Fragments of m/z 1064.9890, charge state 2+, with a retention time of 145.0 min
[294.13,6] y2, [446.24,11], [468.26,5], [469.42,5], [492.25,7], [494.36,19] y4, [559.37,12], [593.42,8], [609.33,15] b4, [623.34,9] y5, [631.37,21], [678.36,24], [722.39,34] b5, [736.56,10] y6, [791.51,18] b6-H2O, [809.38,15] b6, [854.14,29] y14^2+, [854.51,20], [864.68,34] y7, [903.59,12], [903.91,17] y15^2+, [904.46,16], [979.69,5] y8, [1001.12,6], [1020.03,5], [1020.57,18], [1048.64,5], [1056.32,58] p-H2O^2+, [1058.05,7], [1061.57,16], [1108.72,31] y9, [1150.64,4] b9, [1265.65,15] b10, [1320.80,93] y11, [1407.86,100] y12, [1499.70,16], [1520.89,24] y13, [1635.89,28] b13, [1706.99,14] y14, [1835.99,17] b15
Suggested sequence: YC[Carbamidomethyl]VWLSPDEDKLESIFK
Match confidence: confident, 99%
Also possible: none found
Modified residues: carbamidomethylation on C2
Elemental formula: C98H145N21O30S
Calculated mass: 2128.0187 Da
Precursor error: -25.9 ppm
Share of listed intensity explained: 74%
Cleavages seen: 12 of 16
Precursor neutral mass: 2127.963 Da
Order not shown by the fragments: Y1-C2, P7-D8, S14-I15, F16-K17

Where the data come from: The specimen is from Desulfonema magnum str. Montpellier. Sample conditions: material: cells; medium: succinate; extract: whole-cell lysate, in-solution tryptic digest (shotgun). Enzymatic digestion was performed using trypsin. Measurements were performed with Bruker Daltonics amaZon series as the instrument. Fragment masses are of low resolution, good to about 0.5 m/z.